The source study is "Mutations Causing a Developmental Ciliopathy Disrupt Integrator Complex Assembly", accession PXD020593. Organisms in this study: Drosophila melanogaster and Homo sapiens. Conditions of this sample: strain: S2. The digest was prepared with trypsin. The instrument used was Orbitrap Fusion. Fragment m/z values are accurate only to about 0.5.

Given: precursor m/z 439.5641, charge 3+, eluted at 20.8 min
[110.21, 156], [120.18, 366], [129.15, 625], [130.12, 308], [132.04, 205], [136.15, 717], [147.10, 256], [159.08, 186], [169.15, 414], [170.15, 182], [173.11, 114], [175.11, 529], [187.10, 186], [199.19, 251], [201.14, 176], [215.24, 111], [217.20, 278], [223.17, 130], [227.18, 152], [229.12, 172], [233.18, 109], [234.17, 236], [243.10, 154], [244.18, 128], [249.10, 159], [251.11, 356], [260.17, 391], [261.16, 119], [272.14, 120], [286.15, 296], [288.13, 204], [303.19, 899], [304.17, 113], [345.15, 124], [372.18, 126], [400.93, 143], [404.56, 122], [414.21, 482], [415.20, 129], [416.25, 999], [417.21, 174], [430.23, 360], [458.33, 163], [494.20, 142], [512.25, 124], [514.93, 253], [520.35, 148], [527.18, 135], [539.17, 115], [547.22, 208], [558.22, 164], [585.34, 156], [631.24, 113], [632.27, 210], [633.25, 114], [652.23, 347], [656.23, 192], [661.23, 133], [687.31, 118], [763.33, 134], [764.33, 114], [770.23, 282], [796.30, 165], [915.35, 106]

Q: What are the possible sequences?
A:
* YIHLENMLQR [0.90]
* DREGQC[Carbamidomethyl]LGLIR [0.05]
Different peptides fit this precursor.

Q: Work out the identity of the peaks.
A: 416.25: y3; 303.19: y2; 136.15: Imm-Y; 175.11: y1; 414.21: b3; 286.15: y2-NH3; 547.22: y4; 656.23: b5; 417.21: y3 M+1; 249.10: a2; 110.21: Imm-H; 415.20: b3 M+1

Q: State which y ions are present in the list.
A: y1, y2, y3 and y4.